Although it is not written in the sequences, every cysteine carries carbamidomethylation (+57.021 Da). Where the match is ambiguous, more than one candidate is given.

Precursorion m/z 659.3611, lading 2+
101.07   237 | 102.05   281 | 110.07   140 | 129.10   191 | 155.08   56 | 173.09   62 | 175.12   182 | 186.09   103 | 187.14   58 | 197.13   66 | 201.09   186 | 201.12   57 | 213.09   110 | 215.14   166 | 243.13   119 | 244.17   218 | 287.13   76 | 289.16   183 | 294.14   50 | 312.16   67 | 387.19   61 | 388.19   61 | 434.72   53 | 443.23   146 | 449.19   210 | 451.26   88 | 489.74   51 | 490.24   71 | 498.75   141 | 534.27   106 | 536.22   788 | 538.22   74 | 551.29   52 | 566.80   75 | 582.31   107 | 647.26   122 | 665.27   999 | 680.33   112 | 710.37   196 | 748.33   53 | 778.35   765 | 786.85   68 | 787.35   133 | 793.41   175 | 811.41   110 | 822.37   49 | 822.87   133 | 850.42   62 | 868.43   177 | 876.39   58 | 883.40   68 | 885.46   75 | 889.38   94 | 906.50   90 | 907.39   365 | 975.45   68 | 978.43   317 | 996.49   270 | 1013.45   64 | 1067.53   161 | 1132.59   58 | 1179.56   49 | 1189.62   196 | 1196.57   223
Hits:
#1 KGPELIEYNVR (probable, 90%)
Modified residues: none | Molecular formula: C59H96N16O18 | Calculated monoisotopic mass: 1316.7089 Da | Bond coverage: 7 of 10
Annotated peaks: imm(E) 102.05, y1 175.12, y4-NH3 534.27, y4 551.29, y9++ 566.80, y5 680.33, y6 793.41, y7 906.50, y9 1132.59, y10 1189.62
Looks chimeric with: LTVHMQTGQAELESCGGR, charge 3, m/z 658.64; its peaks: b2 215.14, y3 289.16, y4 449.19, b4 451.26, y5 536.22, b5 582.31, y6 665.27, b6 710.37, y7 778.35, b7 811.41, b8 868.43, y8 907.39, y9 978.43, b9 996.49, b10 1067.53, b11 1196.57

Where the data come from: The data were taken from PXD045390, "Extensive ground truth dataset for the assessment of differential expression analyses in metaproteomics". Digestion was done with trypsin. Instrument and fragmentation method: Orbitrap Exploris 480, HCD.